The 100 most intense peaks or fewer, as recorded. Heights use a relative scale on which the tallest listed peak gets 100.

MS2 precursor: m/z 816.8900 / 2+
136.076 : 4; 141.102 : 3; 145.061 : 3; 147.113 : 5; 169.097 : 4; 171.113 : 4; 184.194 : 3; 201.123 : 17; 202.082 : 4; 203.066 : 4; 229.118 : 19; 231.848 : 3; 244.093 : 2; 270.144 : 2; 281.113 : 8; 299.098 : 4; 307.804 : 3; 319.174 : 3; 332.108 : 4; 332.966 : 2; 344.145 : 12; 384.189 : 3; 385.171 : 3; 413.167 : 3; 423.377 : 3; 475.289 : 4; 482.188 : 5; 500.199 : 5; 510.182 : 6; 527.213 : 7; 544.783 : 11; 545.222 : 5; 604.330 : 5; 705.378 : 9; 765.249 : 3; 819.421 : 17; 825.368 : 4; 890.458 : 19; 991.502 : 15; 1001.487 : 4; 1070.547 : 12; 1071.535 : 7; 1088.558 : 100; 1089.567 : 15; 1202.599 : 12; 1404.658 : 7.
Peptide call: VEN(deam)SNPTANTEQTVK (prob. 0.99)
PTMs: deamidation on N3
Intensity explained: 80%
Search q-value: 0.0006
From protein: Leucine-rich repeat-containing protein 7 (Lrrc7, Q80TE7)
Precursor neutral mass: 1631.765 Da
Order not shown by the fragments: V1-E2, Q12-V14
Peak annotations:
1088.558 y(10)
890.458 y(8)
229.118 b(2)
819.421 y(7)
201.123 a(2)
1089.567 y(10) iso1
991.502 y(9)
1202.599 y(11)
344.145 b(3)
1070.547 y(10)-18
544.783 y(10)(2+)
705.378 y(6)
1404.658 y(13)
1071.535 y(10)-17
527.213 b(5)-18
147.113 y(1)
545.222 b(5)
604.330 y(5)
202.082 int. SN
475.289 y(4)
203.066 int. N(deam)S
332.108 int. EN(deam)S
413.167 b(4)-18
384.189 int. NPTA
270.144 int. PTA

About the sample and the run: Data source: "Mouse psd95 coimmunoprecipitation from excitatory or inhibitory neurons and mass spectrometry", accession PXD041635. Taxonomy: Mus musculus. Sample details: genotype: PSD95-GFP knock-in, Cre in CaMKII excitatory neurons; neuron type: excitatory; extract: GFP nanobody pull-down of PSD95 complexes. Proteolysis was carried out with trypsin. These are HCD spectra acquired on LTQ.